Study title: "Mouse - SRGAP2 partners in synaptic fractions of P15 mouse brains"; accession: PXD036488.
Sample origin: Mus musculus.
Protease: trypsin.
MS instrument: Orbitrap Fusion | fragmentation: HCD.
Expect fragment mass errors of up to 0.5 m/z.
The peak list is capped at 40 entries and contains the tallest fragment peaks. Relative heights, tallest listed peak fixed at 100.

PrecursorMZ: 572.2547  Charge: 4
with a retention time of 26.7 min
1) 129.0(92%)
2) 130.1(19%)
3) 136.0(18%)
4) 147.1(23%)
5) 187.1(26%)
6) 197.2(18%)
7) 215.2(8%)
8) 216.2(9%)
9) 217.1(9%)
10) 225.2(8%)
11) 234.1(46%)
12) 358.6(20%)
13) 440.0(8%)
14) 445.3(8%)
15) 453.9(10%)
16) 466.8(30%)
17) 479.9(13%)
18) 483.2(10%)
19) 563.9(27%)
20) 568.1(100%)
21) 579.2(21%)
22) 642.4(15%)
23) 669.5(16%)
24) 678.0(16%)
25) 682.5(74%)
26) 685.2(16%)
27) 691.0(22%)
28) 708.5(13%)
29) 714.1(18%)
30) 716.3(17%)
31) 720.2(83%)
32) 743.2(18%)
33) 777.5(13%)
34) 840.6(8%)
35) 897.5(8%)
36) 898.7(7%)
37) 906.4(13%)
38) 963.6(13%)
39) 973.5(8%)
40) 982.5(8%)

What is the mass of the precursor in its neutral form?
The calculation (m/z − 1.00728) × 4 returns 2284.990 Da.

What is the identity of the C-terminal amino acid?
Lysine (K)

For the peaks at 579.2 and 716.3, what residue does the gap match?
gap=137.1; residue=histidine (H); residue mass=137.1

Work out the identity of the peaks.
{"147.1": "y1 +K", "234.1": "y2 +S", "579.2": "y5 +SEE", "716.3": "y6 +H", "358.6": "y6++", "466.8": "y8++ +SE", "691.0": "y12++", "682.5": "y17+++", "720.2": "y18+++ +L", "187.1": "b3++ +KLM", "906.4": "b7", "453.9": "b7++", "678.0": "b11++", "685.2": "b17+++", "129.0": "y1-H2O", "225.2": "b2-NH3", "714.1": "b18+++ or y18-H2O+++", "568.1": "p-H2O++++"}

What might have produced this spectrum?
KLMDRFDFGEDSEHSEESK
Estimated probability: 99%

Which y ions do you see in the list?
y1, y2, y5, y6, y8, y12, y17 and y18.